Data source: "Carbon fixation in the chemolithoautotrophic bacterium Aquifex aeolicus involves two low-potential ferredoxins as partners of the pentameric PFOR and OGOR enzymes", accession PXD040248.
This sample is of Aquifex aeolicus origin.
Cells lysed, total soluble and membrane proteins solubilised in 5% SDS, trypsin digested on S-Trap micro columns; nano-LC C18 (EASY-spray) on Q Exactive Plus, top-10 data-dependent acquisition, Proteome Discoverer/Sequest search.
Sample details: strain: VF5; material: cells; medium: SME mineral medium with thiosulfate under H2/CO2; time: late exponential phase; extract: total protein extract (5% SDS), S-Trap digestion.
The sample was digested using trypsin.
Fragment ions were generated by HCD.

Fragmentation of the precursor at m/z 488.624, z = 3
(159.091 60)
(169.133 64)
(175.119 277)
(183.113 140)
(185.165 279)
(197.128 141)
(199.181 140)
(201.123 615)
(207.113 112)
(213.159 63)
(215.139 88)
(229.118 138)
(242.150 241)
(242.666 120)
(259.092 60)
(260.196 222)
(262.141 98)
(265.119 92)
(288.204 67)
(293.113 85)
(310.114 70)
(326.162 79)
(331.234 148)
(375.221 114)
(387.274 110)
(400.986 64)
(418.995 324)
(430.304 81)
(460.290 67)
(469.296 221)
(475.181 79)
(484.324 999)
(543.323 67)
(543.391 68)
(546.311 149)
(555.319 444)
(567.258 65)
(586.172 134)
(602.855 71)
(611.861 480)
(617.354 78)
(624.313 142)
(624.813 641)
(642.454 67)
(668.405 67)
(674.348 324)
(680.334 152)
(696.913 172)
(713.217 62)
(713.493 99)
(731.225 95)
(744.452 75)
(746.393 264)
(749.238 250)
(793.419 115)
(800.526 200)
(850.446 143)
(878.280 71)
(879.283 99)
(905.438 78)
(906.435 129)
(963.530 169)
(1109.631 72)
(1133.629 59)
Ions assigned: 260.196: y(2), 331.234: y(3), 430.304: y(4), 543.391: y(5), 642.454: y(6), 713.493: y(7), 800.526: y(8), 469.296: y(9)(2+), 1109.631: y(11), 555.319: y(11)(2+), 611.861: y(12)(2+), 668.405: y(13)(2+), 696.913: y(14)(2+), 242.150: b(3), 1133.629: b(12), 460.290: y(9)-H2O(2+), 546.311: y(11)-H2O(2+), 602.855: y(12)-H2O(2+), 310.114: int(GDH)
Suggested sequence: AGLIGDHSAVIVALK
Probability correct: 0.99
Mods: none | Share of listed intensity explained: 28% | Bonds covered: 12 of 14 | Stretches of unproven order: G5-D6, L14-K15